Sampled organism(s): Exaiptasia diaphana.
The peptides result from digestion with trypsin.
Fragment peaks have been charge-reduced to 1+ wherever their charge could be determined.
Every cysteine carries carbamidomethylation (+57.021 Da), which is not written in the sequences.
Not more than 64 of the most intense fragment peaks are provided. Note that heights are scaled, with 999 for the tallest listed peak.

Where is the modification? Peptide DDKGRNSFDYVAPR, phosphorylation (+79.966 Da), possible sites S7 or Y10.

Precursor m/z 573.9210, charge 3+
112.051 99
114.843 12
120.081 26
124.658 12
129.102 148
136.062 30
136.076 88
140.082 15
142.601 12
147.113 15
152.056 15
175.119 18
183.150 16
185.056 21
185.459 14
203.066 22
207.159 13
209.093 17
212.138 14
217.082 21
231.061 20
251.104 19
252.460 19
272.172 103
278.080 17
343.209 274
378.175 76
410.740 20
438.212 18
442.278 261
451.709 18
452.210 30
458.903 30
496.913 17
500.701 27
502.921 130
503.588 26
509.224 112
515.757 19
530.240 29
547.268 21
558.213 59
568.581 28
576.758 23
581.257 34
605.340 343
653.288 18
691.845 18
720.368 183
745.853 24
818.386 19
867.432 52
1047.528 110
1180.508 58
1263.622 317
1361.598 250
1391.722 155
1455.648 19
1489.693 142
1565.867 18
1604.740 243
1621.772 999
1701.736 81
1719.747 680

It is S7, and not Y10, that fits b9(2+) at 558.213, y5 at 605.340 and y6 at 720.368. The modification resides on S7; written in full, DDKGRNS[Phospho]FDYVAPR.

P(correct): 0.99
What each peak is: imm(F) = 120.08 | imm(Y) = 136.08 | y1 = 175.12 | a2 = 203.07 | b2 = 231.06 | y2 = 272.17 | y3 = 343.21 | b7-98(2+) = 378.18 | y4 = 442.28 | b8-98(2+) = 451.71 | b8(2+) = 500.70 | b9-98(2+) = 509.22 | b9(2+) = 558.21 | y5 = 605.34 | y6 = 720.37 | y7 = 867.43 | b10-98 = 1180.51 | y11-98 = 1263.62 | y11 = 1361.60 | y12-98 = 1391.72 | y12 = 1489.69 | precursor = 1719.75